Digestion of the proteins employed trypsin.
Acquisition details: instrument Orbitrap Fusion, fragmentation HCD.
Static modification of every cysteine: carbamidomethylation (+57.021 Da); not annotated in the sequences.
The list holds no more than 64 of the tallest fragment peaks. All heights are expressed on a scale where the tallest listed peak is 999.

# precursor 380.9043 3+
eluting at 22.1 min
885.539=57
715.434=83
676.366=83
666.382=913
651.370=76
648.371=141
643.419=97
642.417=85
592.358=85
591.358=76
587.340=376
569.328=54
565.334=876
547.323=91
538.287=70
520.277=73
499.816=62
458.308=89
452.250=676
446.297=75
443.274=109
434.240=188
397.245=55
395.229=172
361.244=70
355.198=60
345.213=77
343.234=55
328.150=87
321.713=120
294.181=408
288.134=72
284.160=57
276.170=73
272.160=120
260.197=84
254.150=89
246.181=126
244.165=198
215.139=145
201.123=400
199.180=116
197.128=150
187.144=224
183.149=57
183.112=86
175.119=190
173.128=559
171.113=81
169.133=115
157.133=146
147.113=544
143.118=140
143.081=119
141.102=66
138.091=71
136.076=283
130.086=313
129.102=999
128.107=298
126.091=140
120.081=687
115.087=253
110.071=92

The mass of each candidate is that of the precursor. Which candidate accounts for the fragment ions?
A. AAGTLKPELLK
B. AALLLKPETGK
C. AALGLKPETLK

Candidate C: AALGLKPETLK.

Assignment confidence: 0.99
Marked peaks:
y1: 147.113
y2: 260.197
y3: 361.244
y5: 587.340
y6: 715.434
y8: 885.539
y8++: 443.274
y9++: 499.816
b2: 143.081
y1-H2O: 129.102
y1-NH3: 130.086
y3-H2O: 343.234
y5-H2O: 569.328
a2: 115.087